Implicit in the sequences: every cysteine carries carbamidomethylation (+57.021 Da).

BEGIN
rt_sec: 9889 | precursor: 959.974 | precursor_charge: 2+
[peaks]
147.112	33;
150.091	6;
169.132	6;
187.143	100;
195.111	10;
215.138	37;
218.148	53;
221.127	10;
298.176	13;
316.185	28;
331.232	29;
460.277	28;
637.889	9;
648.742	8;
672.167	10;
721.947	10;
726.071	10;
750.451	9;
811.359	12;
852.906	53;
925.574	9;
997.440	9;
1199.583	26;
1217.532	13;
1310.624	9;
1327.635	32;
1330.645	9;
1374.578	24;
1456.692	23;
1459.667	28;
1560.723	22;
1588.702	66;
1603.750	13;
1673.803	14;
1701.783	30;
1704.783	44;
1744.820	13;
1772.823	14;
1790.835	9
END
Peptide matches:
  TITFEQFQEALEELAK with a sodium ion in place of a proton (+21.982 Da); the site is not settled (probable)
What each peak is: y1 (147.112) | a2 (187.143) | b2 (215.138) | y2 (218.148) | b3-18 (298.176) | b3 (316.185) | y3 (331.232) | y4 (460.277) | y14^2 (852.906) | y10 (1199.583) | b10 (1217.532) | y11-17 (1310.624) | y11 (1327.635) | y12 (1456.692) | b12 (1459.667) | b13 (1588.702) | y13 (1603.750) | a14 (1673.803) | b14 (1701.783) | y14 (1704.783) | a15 (1744.820) | b15 (1772.823)

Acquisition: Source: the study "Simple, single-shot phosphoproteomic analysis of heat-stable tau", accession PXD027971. The study covers Macaca mulatta and Rattus norvegicus. Experimental condition: material: dorsolateral prefrontal cortex; time: 7 years of age; age group: young; extract: heat-stable fraction, total lysate (unenriched). The sample was digested using trypsin. The instrument was Q Exactive.